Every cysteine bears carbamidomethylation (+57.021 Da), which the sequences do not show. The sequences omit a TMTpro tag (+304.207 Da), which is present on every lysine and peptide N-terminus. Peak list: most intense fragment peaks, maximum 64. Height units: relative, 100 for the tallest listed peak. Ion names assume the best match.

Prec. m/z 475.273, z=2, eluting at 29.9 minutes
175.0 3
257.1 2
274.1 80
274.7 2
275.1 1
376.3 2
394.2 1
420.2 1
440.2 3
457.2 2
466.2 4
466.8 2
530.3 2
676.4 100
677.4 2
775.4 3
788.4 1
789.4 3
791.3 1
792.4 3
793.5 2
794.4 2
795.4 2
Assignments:
* 175.0 = y1
* 257.1 = y2-NH3
* 274.1 = y2
* 376.3 = b1
* 466.2 = p-H2O++
* 676.4 = b5
* 677.4 = b5 isotope
* 775.4 = b6
Top hit: AGAGDVR - 90%
Molecular formula: C33[13C]7H69N11[15N]2O13
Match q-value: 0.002
From protein: Maltodextrin glucosidase (KY5_1495c, A0A291Q4T6)
Taxon: Streptomyces formicae
Measured neutral mass: 948.531 Da

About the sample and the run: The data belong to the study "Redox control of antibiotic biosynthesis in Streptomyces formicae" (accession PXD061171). Sample species: Streptomyces formicae. The sample: material: whole-cell biomass; medium: SFM agar; time: 5 days growth. Cleavage enzyme: trypsin. Mass spectrometer Orbitrap Eclipse, fragmentation CID. Expect fragment mass errors of up to 0.5 m/z.